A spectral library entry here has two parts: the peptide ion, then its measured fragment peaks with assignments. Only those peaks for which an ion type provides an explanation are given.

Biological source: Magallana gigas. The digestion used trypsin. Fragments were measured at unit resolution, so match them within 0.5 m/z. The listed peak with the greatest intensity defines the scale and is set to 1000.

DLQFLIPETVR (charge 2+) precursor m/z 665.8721
```
601.37 1000 y5
730.43 702 b6
714.45 407 y6
617.30 389 b5
657.05 297 p-H2O++
602.35 270 y5 13C
731.42 239 b6 13C
827.51 166 y7 or b7
551.90 144 y9++
715.43 143 y6 13C
974.50 133 y8
618.37 117 b5 13C
504.25 114 y4 or b4
600.36 67 b5-NH3
975.56 63 y8 13C
712.39 43 b6-H2O
608.34 33 y10++
```
Est. probability: 0.99

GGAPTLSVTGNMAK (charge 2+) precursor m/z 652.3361
```
559.92 1000 y11++
643.42 304 p-H2O++
807.38 276 y8
621.26 182 y6
595.46 130 y12++
720.30 120 y7
497.23 112 b6
550.89 111 y11-H2O++
520.18 89 y5
808.38 86 y8 13C
479.27 83 b6-H2O
584.25 51 b7
920.50 49 y9
784.47 36 b9
683.38 35 b8
721.33 34 y7 13C
566.26 33 b7-H2O
498.24 32 b6 13C
841.36 27 b10
622.33 27 y6 13C
1118.55 23 y11
480.29 23 b6-H2O 13C
665.39 23 b8-H2O
1021.52 23 y10
463.31 20 y4
766.43 17 b9-H2O
1069.49 17 b12-NH3
521.17 15 y5 13C
```
Est. probability: 0.99